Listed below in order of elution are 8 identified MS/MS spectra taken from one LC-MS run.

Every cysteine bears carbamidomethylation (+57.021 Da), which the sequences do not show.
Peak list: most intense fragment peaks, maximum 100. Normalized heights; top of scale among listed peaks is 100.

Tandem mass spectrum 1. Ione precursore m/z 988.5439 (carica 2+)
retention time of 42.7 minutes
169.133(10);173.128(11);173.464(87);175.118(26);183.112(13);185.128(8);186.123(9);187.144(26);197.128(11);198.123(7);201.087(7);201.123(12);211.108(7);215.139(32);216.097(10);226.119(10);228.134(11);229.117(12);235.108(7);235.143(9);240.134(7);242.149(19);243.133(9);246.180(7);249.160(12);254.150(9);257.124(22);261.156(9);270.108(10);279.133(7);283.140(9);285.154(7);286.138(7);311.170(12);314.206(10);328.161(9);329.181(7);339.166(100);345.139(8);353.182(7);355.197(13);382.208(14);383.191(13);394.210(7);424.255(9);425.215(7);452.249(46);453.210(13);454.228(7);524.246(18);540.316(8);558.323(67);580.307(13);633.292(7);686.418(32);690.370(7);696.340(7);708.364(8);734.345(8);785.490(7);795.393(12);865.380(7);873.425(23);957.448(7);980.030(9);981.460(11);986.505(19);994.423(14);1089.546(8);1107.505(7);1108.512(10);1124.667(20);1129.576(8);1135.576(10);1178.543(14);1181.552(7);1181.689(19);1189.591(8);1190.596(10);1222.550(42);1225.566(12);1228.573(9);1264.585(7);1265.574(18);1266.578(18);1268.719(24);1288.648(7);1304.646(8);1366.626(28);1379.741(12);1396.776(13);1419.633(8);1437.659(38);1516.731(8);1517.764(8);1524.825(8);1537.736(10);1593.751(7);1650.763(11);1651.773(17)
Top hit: (-17.03)-QVQLQQSGPELVKPGASVK - 99%
Explained intensity: 32%; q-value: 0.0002; Neutral mass: 1975.073 Da; Residues the ladder does not order: Q1-V2, P9-L11, P14-S17, V18-K19
Assignments: 339.166 is b3; 558.323 is y6; 452.249 is b4; 686.418 is y7; 1268.719 is y13; 1124.667 is y11; 1181.689 is y12; 183.112 is a2; 1396.776 is y14; 580.307 is b5; 1379.741 is y14-NH3; 795.393 is b7; 311.170 is a3; 216.097 is int. GAS; 226.119 is int. PGA; 424.255 is a4; 980.030 is parent-NH3++; 708.364 is b6; 1524.825 is y15; 540.316 is y6-H2O; 211.108 is b2; 246.180 is y2; 785.490 is y8

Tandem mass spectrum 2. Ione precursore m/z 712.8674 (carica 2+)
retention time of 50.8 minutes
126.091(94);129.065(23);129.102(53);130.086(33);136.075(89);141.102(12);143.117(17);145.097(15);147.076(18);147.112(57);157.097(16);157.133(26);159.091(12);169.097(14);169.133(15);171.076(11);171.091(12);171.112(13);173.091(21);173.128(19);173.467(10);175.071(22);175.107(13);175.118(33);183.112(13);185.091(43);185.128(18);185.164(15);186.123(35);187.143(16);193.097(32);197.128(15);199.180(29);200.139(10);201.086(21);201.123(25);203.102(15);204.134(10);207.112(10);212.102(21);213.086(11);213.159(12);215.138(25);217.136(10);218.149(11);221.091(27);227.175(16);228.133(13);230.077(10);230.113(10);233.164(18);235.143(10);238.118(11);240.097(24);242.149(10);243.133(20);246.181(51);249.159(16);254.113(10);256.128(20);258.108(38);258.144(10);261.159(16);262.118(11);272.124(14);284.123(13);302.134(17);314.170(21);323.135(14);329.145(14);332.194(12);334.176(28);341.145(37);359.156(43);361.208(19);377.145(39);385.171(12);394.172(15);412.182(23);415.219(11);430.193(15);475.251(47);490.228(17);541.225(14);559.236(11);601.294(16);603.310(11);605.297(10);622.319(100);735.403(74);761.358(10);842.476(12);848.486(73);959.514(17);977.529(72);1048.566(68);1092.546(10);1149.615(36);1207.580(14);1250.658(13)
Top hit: SSTTAELIFNDVK - 99%
Explained intensity: 43%; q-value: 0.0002; Neutral mass: 1423.720 Da; Residues the ladder does not order: none
Assignments: 622.319 is y5; 735.403 is y6; 848.486 is y7; 977.529 is y8; 1048.566 is y9; 147.112 is y1; 129.102 is y1-H2O; 246.181 is y2; 475.251 is y4; 359.156 is b4-H2O; 377.145 is int. FND; 258.108 is b3-H2O; 1149.615 is y10; 130.086 is y1-NH3; 175.071 is b2; 314.170 is int. AEL; 361.208 is y3; 147.076 is a2; 490.228 is int. IFND; 302.134 is int. TAE; 959.514 is y8-H2O; 430.193 is b5-H2O; 329.145 is int. NDV; 1250.658 is y11; 284.123 is int. TAE-H2O; 559.236 is b6-H2O; 415.219 is int. TAEL; 605.297 is y5-NH3

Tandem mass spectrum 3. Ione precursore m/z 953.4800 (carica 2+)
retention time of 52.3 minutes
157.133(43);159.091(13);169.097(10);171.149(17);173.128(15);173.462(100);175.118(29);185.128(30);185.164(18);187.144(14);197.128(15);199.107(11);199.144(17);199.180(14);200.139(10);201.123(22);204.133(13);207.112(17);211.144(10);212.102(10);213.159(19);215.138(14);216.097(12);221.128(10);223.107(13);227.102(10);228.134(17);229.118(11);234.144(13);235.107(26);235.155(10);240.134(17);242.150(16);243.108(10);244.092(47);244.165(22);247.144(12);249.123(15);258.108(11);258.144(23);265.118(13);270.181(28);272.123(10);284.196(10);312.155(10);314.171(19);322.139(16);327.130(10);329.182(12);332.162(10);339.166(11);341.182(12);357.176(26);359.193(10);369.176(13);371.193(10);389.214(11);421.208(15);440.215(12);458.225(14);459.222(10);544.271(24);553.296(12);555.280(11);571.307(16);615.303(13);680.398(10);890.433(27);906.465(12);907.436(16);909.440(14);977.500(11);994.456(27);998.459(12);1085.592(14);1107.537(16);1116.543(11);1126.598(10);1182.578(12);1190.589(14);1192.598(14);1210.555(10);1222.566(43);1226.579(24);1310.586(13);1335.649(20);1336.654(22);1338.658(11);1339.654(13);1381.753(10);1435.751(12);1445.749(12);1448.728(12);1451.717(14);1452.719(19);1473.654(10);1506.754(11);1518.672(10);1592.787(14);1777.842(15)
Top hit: ALESGLIDLSHNTFSSSK - 98%
Explained intensity: 25%; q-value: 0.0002; Neutral mass: 1904.945 Da; Residues the ladder does not order: A1-L2, S4-G5, S10-T13, F14-S16, S17-K18
Assignments: 157.133 is a2; 1222.566 is y11; 185.128 is b2; 994.456 is y9; 258.144 is int. SGL; 1336.654 is y12 13C; 1335.649 is y12; 314.171 is b3; 240.134 is int. SGL-H2O; 1107.537 is y10; 571.307 is b6; 322.139 is int. FSS; 909.440 is y17-NH3++; 1592.787 is y15; 458.225 is b5; 234.144 is y2; 440.215 is b5-H2O; 553.296 is b6-H2O; 1448.728 is y13; 555.280 is y5; 284.196 is int. GLI

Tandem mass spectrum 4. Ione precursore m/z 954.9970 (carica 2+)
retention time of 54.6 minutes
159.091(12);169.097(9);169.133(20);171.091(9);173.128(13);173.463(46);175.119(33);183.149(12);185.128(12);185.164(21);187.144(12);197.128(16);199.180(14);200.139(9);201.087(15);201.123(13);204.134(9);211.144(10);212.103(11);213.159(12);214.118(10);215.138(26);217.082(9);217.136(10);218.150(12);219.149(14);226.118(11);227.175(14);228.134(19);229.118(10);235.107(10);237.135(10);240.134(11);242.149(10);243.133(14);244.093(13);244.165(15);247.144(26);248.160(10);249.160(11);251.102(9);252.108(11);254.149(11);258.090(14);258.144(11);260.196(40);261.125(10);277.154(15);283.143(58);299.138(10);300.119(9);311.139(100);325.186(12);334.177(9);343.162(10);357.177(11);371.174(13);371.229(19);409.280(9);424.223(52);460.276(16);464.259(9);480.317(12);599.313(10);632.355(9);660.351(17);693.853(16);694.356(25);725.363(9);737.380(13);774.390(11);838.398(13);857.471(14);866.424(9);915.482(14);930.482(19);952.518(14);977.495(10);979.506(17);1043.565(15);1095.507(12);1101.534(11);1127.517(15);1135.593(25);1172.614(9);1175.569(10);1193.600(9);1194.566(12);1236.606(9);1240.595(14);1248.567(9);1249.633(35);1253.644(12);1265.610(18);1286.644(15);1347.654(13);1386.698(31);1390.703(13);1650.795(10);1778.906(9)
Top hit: FYLVHNGVIENYAELK - 99%
Explained intensity: 37%; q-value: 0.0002; Neutral mass: 1907.979 Da; Residues the ladder does not order: F1-Y2, G7-V8, A13-E14, L15-K16
Assignments: 311.139 is b2; 283.143 is a2; 424.223 is b3; 260.196 is y2; 1249.633 is y11; 1386.698 is y12; 1135.593 is y10; 694.356 is y12++ 13C; 371.229 is y3-H2O; 930.482 is b8; 979.506 is y8; 660.351 is b5; 693.853 is y12++; 460.276 is y4; 1286.644 is b11; 1043.565 is b9; 737.380 is y6; 357.177 is int. IEN; 774.390 is b6; 632.355 is a5; 725.363 is b12++; 866.424 is y7; 1172.614 is b10; 464.259 is int. LVHN

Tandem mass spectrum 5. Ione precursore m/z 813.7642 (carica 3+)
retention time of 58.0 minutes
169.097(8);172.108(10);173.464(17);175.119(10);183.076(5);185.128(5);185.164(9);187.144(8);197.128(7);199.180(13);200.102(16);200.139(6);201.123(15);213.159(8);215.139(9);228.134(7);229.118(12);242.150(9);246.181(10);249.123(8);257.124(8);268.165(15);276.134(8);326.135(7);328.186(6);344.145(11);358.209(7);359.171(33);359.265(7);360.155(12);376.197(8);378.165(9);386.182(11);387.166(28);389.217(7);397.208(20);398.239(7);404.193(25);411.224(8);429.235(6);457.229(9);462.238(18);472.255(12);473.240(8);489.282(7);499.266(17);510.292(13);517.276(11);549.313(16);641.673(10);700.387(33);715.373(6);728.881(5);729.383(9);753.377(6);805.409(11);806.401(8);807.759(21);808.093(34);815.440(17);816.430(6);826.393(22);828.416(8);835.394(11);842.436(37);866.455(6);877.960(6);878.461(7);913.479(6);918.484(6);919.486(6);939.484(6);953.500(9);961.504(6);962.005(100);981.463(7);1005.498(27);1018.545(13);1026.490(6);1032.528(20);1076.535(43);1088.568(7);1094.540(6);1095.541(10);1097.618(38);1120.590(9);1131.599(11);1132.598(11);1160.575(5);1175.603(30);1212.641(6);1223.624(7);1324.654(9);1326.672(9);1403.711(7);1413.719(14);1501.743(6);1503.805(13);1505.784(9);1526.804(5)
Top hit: QAGFIPAVELSNDPTAKPEDIVK - 99%
Explained intensity: 46%; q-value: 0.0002; Neutral mass: 2438.271 Da; Residues the ladder does not order: Q1-A2, P6-A7, V8-E9, S11-N12, P14-K17, P18-D20, V22-K23
Assignments: 962.005 is y18++; 1097.618 is y10; 808.093 is parent-NH3+++; 700.387 is y6; 387.166 is b4-NH3; 404.193 is b4; 807.759 is parent-H2O+++; 397.208 is int. PAVE; 499.266 is b5-H2O; 549.313 is y10++; 200.102 is b2; 268.165 is int. PAV; 1413.719 is y13; 510.292 is int. PAVEL; 1018.545 is y19++; 386.182 is b4-H2O; 517.276 is b5; 172.108 is a2; 246.181 is y2; 1120.590 is y21++; 457.229 is int. EDIV; 953.500 is y18-NH3++; 1324.654 is b13-H2O; 257.124 is b3; 276.134 is int. AGF; 376.197 is a4; 878.461 is y16++ 13C; 389.217 is int. AGFI; 489.282 is a5; 358.209 is int. FIP; 359.265 is y3; 398.239 is int. PTAK; 913.479 is b9; 429.235 is int. VELS; 328.186 is int. DIV; 1212.641 is y11; 877.960 is y16++; 1526.804 is y14; 183.076 is b2-NH3

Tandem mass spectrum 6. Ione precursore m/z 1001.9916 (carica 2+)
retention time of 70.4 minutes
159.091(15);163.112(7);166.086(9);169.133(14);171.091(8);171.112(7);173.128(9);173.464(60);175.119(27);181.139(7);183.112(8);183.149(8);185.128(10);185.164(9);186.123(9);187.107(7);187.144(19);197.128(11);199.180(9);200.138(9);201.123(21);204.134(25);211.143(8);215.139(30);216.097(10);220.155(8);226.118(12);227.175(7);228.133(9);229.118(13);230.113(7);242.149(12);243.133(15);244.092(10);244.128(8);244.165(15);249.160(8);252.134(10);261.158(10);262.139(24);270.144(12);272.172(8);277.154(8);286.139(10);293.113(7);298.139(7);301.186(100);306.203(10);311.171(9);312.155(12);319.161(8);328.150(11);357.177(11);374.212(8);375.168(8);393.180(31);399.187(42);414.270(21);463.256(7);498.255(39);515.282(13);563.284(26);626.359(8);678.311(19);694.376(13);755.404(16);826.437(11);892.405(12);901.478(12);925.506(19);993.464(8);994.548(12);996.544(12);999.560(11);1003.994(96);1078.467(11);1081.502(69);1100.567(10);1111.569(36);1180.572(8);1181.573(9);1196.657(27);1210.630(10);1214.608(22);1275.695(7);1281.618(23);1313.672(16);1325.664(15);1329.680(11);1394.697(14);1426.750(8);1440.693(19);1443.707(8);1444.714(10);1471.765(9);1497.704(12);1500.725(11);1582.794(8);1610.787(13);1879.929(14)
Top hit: RNELIEAVADVDDGIMDK - 99%
Explained intensity: 23%; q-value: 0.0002; Neutral mass: 2001.969 Da; Residues the ladder does not order: R1-I5, D17-K18
Assignments: 1111.569 is b10; 393.180 is y3; 563.284 is y5; 262.139 is y2; 925.506 is b8; 1440.693 is b13; 678.311 is y6; 755.404 is b6; 1325.664 is b12; 1610.787 is b15; 892.405 is y8; 1497.704 is b14; 996.544 is b9; 242.149 is int. AVA; 1078.467 is y10; 826.437 is b7; 357.177 is int. NEL; 1210.630 is b11; 286.139 is int. VAD; 993.464 is parent-NH3++; 375.168 is y3-H2O; 626.359 is b5; 244.128 is y2-H2O; 1582.794 is a15

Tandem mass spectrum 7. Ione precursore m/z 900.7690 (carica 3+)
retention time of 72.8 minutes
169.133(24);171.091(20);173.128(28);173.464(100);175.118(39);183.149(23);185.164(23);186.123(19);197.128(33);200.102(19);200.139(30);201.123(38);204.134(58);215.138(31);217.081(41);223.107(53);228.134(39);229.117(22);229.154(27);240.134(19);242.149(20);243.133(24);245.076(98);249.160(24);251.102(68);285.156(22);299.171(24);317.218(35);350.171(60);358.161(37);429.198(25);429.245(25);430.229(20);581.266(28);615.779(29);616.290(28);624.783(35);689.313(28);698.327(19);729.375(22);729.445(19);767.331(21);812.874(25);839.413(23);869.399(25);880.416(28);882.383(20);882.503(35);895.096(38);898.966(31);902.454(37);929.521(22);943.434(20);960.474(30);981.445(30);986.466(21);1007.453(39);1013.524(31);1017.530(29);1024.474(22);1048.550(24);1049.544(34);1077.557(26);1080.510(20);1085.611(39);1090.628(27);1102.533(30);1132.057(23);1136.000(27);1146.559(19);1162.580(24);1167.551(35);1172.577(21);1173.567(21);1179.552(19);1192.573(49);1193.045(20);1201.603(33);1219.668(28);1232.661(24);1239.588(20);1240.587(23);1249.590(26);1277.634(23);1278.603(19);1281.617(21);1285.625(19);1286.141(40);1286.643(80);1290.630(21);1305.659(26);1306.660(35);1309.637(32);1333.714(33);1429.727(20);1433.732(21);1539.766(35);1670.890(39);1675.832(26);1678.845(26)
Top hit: GENHSLEIGSHSFIDNFEEQLIGK - 99%
Explained intensity: 21%; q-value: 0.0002; Neutral mass: 2699.285 Da; Residues the ladder does not order: G1-H4, S5-E7, G9-S10, F17-E18, E19-Q20, G23-K24
Assignments: 204.134 is y2; 1192.573 is y10; 1007.453 is b18++; 895.096 is parent-NH3+++; 317.218 is y3; 1306.660 is y11 13C; 1539.766 is y13; 624.783 is b12++; 615.779 is b12-H2O++; 880.416 is b8; 689.313 is b13-H2O++; 581.266 is b11++; 1136.000 is b20++; 1305.659 is y11; 1077.557 is y9; 869.399 is b16++; 1132.057 is y20++; 1024.474 is b10; 767.331 is b7; 186.123 is y2-H2O; 698.327 is b13++

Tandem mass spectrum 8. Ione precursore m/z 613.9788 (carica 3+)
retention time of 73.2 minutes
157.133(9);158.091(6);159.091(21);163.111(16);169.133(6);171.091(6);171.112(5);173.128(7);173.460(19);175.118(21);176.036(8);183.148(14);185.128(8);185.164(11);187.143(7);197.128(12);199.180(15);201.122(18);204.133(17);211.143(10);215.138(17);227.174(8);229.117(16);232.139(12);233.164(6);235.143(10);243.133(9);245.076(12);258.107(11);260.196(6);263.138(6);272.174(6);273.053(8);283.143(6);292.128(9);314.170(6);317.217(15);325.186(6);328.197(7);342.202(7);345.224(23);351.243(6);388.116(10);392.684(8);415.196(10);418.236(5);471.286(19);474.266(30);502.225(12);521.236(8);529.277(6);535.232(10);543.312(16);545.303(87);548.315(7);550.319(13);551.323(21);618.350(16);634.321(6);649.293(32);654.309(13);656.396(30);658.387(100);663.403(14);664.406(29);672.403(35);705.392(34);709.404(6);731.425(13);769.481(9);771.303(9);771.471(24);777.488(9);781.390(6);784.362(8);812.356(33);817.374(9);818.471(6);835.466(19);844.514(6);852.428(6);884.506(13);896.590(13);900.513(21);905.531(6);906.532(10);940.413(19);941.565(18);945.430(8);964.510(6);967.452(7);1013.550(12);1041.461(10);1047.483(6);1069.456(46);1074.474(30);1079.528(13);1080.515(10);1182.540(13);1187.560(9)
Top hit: SREEFYQEIIAELGR - 99%
Explained intensity: 37%; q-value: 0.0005; Neutral mass: 1838.915 Da; Residues the ladder does not order: S1-E4
Assignments: 658.387 is y6; 545.303 is y5; 1069.456 is b8; 812.356 is b6; 649.293 is b5; 474.266 is y4; 771.471 is y7; 345.224 is y3; 900.513 is y8; 175.118 is y1; 940.413 is b7; 1182.540 is b9; 232.139 is y2; 502.225 is b4; 415.196 is int. REE; 1041.461 is a8; 535.232 is b8++; 784.362 is a6; 328.197 is y3-NH3; 314.170 is int. IAE; 158.091 is y1-NH3

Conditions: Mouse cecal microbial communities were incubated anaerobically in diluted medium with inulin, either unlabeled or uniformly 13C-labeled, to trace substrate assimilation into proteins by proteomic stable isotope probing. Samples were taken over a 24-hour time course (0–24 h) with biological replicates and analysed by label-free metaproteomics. The proteins underwent trypsin digestion. Instrument and fragmentation method: Orbitrap Fusion, HCD.